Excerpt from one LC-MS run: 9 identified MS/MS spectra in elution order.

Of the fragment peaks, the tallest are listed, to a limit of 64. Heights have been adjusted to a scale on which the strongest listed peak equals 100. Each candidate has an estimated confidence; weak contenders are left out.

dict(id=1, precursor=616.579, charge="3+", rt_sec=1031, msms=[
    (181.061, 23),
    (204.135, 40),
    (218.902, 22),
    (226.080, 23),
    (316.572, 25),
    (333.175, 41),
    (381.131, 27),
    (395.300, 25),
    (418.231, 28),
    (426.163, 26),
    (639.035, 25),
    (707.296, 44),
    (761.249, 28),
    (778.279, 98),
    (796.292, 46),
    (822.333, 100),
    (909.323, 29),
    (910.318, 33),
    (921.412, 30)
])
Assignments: y2 +GK (204.135), y3 +E (333.175), y6 +ENM (707.296), y7 +D (822.333), y8 +V (921.412), b7 (796.292), b2-H2O (226.080), b7-H2O (778.279), b8-H2O (909.323), b8-H2O M+1 (910.318)
Matches:
1. ENGEHNDMVDENMEGK (high, 90%)
Measured neutral mass: 1846.715 Da

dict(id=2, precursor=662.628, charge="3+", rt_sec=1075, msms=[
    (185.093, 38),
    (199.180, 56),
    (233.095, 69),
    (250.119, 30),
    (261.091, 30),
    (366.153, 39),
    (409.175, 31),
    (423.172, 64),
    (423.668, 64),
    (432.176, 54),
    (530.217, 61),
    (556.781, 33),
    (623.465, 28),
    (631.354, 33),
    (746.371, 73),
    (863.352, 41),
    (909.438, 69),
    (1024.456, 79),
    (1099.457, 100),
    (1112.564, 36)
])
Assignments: y5 (631.354), y6 +D (746.371), y7 +Y (909.438), y8 +D (1024.456), b2 +EM (261.091), b7 (863.352), b7 2+ (432.176), b6-H2O 2+ (366.153), b7-H2O 2+ (423.172), b7-NH3 2+ (423.668), b9-H2O 2+ (530.217), a2 (233.095)
Matches:
1. EMVHHDNVDYDNEQLK (high, 90%)
Measured neutral mass: 1984.862 Da

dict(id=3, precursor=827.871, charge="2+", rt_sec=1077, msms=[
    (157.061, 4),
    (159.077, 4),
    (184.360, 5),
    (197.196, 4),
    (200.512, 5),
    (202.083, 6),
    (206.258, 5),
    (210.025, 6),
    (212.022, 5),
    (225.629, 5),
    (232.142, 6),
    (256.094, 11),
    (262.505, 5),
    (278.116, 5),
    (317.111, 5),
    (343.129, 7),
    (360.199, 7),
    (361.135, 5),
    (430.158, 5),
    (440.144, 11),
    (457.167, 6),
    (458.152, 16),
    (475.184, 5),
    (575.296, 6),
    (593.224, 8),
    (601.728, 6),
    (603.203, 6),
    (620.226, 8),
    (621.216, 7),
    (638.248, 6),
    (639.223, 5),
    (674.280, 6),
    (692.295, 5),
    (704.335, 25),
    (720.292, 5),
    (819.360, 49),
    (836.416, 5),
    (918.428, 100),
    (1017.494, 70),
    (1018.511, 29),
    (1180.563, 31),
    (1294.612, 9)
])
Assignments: y2 +GR (232.142), y3 +Q (360.199), y5 +NT (575.296), y6 +E (704.335), y7 +D (819.360), y8 +V (918.428), y9 +V (1017.494), y10 +Y (1180.563), y11 +N (1294.612), b2 +GT (159.077), b4 +DS (361.135), b5 +N (475.184), b6 +Y (638.248), b3-H2O (256.094), b4-H2O (343.129), b5-H2O (457.167), b5-NH3 (458.152), b6-H2O (620.226), b6-NH3 (621.216), b7-NH3 (720.292), SN internal (202.083), NY internal (278.116), DSN internal (317.111)
Matches:
1. GTDSNYVVDENTQGR (very high, 99%)
Measured neutral mass: 1653.727 Da

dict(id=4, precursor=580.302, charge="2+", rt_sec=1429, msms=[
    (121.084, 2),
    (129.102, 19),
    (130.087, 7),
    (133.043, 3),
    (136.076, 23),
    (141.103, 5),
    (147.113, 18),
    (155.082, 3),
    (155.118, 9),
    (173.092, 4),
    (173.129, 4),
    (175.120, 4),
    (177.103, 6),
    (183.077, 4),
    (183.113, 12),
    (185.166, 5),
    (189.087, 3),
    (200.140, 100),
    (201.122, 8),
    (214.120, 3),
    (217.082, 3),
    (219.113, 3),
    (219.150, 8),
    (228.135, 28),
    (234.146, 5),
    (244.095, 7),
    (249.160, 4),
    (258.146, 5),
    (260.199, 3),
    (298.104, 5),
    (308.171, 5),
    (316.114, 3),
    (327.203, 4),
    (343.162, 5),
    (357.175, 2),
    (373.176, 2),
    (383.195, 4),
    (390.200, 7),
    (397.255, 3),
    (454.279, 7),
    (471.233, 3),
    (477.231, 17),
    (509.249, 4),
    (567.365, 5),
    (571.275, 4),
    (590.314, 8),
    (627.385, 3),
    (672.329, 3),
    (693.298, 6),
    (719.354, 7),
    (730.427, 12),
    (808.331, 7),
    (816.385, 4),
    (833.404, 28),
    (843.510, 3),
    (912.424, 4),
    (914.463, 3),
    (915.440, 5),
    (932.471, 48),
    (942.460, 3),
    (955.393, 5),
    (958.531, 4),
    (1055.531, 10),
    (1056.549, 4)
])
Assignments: y1 +K (147.113), y3 +NE (390.200), y4 +S (477.231), y5 +L (590.314), y6 +E (719.354), y7 +N (833.404), y8 +V (932.471), b2 +NI (228.135), b3 +V (327.203), y1-H2O (129.102), y1-NH3 (130.087), y2-H2O (258.146), y3-NH3 (373.176), y8-H2O (914.463), y8-NH3 (915.440), a2 (200.140), LS-CO internal (173.129), LS-H2O internal (183.113), LS internal (201.122), VN internal (214.120), NE internal (244.095), VNE internal (343.162), NEL internal (357.175)
Matches:
1. NIVNELSNEK (very high, 99%)
Measured neutral mass: 1158.589 Da

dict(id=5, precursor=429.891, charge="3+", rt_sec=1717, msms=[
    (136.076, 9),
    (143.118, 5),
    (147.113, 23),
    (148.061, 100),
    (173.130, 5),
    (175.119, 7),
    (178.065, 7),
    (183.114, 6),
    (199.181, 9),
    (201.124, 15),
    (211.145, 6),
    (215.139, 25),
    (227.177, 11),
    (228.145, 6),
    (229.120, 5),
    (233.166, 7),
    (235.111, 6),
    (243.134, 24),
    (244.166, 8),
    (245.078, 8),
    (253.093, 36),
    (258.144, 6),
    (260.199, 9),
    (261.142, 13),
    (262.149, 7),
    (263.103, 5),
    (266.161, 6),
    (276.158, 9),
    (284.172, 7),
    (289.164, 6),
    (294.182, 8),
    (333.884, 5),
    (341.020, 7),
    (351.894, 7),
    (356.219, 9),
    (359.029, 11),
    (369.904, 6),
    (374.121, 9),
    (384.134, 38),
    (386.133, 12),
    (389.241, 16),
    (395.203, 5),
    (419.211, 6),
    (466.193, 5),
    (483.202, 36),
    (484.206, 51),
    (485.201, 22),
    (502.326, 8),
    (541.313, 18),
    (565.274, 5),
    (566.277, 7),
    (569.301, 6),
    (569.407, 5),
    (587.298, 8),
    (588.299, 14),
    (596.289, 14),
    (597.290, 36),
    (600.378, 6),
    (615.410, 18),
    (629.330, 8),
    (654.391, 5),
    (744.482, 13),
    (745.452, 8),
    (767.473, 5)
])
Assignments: y1 +K (147.113), y2 +H (284.172), y5 +GSL (541.313), y6 +L (654.391), y7 +L (767.473), b2 +FD (263.103), y2-H2O (266.161), y5-H2O 2+ (262.149), a2 (235.111)
Matches:
1. FDEELLGSLHK (high, 90%)
Measured neutral mass: 1286.651 Da
Another precursor seems to contribute: ELLILEK, charge 2, m/z 429.27; its peaks: b2 (243.134), y2 (276.158), b3 (356.219), y3 (389.241), y4 (502.326), y5 (615.410)

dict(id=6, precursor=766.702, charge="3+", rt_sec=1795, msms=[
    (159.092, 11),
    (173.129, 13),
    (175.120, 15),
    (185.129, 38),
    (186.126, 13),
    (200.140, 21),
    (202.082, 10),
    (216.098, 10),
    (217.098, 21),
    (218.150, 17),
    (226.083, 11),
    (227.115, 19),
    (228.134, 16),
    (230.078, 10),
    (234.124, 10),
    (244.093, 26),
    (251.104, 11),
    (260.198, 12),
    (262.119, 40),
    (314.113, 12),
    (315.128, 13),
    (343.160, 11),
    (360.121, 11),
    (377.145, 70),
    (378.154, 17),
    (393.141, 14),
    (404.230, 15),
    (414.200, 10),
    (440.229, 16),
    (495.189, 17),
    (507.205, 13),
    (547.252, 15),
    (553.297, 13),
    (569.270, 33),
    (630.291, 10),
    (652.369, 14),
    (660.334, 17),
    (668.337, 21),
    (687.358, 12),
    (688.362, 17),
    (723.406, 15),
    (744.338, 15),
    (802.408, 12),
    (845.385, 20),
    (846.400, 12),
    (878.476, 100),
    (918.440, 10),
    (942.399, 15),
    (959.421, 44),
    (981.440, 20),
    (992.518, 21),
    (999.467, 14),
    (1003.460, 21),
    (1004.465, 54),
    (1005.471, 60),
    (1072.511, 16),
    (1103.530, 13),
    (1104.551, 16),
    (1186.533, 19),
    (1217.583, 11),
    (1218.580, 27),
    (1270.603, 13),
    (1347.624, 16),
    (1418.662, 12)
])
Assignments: y1 +R (175.120), y4 +EYY (630.291), y5 +N (744.338), y6 +T (845.385), y7 +N (959.421), y8 +I (1072.511), y9 +N (1186.533), b2 +IN (228.134), b9 (999.467), y7-NH3 (942.399), b9-H2O (981.440), a2 (200.140)
Matches:
1. INSHIDMTSININTNEYYR (very high, 99%)
Measured neutral mass: 2297.084 Da

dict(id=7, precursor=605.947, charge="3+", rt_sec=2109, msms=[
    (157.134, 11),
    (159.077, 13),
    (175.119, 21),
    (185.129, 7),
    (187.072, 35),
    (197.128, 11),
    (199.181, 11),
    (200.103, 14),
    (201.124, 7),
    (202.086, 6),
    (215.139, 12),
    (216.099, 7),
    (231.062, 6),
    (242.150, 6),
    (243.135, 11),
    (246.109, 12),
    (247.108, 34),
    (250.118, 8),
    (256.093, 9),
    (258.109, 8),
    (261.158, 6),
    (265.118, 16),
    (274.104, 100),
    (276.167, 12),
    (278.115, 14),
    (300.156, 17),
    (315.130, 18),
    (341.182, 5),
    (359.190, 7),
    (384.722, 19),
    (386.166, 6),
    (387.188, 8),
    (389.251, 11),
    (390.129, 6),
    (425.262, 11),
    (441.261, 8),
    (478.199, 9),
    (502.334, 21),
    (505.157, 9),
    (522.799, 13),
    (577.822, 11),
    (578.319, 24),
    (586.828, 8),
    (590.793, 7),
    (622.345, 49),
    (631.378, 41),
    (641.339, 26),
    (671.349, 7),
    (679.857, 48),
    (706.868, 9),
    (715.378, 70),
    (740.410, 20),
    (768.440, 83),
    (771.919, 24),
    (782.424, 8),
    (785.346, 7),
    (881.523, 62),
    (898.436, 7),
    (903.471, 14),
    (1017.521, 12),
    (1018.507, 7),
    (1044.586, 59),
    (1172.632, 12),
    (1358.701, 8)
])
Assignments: y1 +R (175.119), y3 +HL (425.262), y5 +TD (641.339), y6 +V (740.410), y7 +Y (903.471), y8 +N (1017.521), y9 2+ +Y (590.793), b3-H2O (390.129), b4-H2O (505.157), a2 (265.118)
Matches:
1. EYDDLYNYVTDHLR (high, 90%)
Measured neutral mass: 1814.819 Da

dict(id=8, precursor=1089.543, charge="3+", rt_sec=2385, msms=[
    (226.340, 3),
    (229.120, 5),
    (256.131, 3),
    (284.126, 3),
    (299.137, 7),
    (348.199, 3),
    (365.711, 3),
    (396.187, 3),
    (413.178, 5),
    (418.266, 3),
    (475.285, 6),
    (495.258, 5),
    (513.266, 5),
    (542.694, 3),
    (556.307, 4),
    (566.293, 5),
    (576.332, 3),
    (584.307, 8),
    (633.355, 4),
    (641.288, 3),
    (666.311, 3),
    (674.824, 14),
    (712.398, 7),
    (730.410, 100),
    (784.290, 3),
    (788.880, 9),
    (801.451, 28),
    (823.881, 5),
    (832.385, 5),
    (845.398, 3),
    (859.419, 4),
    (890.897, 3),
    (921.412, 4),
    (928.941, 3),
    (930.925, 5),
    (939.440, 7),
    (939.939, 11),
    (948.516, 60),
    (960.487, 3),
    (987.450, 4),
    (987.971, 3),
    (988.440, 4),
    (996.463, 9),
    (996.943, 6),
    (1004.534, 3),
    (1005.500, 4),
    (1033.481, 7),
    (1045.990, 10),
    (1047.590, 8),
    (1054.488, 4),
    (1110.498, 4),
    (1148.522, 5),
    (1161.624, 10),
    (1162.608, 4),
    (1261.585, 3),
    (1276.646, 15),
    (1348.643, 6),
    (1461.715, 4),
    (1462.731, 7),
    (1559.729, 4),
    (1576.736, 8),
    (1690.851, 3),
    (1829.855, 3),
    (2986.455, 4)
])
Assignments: y4 (418.266), y5 +G (475.285), y6 +T (576.332), y7 +G (633.355), y8 +P (730.410), y8 2+ (365.711), y9 +A (801.451), y10 +F (948.516), y11 +V (1047.590), y12 +N (1161.624), y13 +D (1276.646), y15 +SV (1462.731), y17 +ID (1690.851), b2 +ID (229.120), b6 (641.288), b10 (1148.522), b11 +I (1261.585), b12 +S (1348.643), b12 2+ (674.824), b13 +L (1461.715), b14 +D (1576.736), b14 2+ (788.880), b20 2+ (1110.498), y8-H2O (712.398), b7-NH3 (784.290), b12-NH3 2+ (666.311), b14-NH3 (1559.729), b18-NH3 2+ (987.450), PGT internal (256.131), PNS internal (299.137), PNSN internal (413.178), PGTGTV internal (513.266)
Matches:
1. IDPNSNC(+57.02)PIHISLDIDSVDNVFAPGTGTVAK (very high, 99%)
Measured neutral mass: 3265.607 Da

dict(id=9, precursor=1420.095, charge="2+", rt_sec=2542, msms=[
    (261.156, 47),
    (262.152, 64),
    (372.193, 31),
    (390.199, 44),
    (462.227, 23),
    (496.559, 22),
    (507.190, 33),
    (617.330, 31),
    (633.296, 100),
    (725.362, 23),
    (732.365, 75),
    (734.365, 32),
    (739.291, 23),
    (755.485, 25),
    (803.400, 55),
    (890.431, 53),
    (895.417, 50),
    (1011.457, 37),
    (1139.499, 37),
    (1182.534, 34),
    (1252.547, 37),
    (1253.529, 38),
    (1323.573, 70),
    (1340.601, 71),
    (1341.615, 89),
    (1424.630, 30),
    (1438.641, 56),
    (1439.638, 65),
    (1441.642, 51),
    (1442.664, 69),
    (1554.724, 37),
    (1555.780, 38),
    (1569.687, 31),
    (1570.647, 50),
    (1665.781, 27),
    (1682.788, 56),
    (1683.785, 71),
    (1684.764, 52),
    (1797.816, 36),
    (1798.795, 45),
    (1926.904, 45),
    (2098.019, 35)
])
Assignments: y2 +NK (261.156), y3 +E (390.199), y5 +NI (617.330), y6 +D (732.365), y7 +Y (895.417), y9 +ED (1139.499), y10 +L (1252.547), y12 +DA (1438.641), y13 +M (1569.687), y14 +L (1682.788), y3-H2O (372.193), YNND internal (507.190), y12 M+1 (1439.638), y14 M+1 (1683.785)
Matches:
1. EMEYNNDFNLMDALEDYDNIENK (high, 90%)
Measured neutral mass: 2838.175 Da

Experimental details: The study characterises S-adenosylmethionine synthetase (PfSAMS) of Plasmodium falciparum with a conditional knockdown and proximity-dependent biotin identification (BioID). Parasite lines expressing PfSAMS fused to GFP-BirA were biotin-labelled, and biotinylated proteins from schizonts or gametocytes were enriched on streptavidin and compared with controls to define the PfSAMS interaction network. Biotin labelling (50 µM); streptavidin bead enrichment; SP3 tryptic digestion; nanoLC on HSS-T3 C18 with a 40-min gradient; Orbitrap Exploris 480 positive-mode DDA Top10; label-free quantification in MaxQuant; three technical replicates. Sample conditions: organism: Plasmodium falciparum; strain: NF54; extract: streptavidin pull-down of biotinylated proteins; method: nanoLC-MS/MS Orbitrap Exploris 480 DDA positive mode. The protease used was trypsin. Ions fragmented via HCD.